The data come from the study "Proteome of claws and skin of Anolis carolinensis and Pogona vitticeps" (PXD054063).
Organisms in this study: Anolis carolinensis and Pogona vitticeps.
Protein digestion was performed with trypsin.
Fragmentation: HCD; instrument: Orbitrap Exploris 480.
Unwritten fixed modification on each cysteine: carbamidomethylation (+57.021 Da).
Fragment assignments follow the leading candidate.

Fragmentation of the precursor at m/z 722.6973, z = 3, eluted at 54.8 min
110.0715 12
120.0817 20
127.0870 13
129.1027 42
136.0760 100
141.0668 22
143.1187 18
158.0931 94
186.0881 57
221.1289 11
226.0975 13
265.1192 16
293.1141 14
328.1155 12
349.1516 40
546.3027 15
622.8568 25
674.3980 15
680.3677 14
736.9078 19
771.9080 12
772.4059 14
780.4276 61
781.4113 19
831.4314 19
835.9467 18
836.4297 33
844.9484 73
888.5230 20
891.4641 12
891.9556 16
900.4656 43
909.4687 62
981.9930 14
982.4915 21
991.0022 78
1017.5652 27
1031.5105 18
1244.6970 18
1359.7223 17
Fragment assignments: 546.3027 y4 | 674.3980 y5 +K | 888.5230 y7 +TI | 1017.5652 y8 +E | 1244.6970 y10 +NL | 622.8568 y10^2 | 1359.7223 y11 +D | 680.3677 y11^2 | 736.9078 y12^2 +L | 780.4276 y13^2 +S | 844.9484 y14^2 +E | 909.4687 y15^2 +E | 991.0022 y16^2 +Y | 186.0881 b2 +NA | 349.1516 b3 +Y | 129.1027 y1-18 | 771.9080 y13-17^2 | 835.9467 y14-18^2 | 836.4297 y14-17^2 | 900.4656 y15-18^2 | 981.9930 y16-18^2 | 982.4915 y16-17^2 | 158.0931 a2 | 265.1192 internal-YE-28 | 293.1141 internal-YE | 136.0760 immonium Y | 772.4059 y13-17^2+i
Possible identities:
#1 NAYEESLDNLETIKRENK (50%)
#2 NAYEESLDNLETLKRENK (50%)
The sequence fits with Ile and with Leu.
Measured neutral mass: 2165.070 Da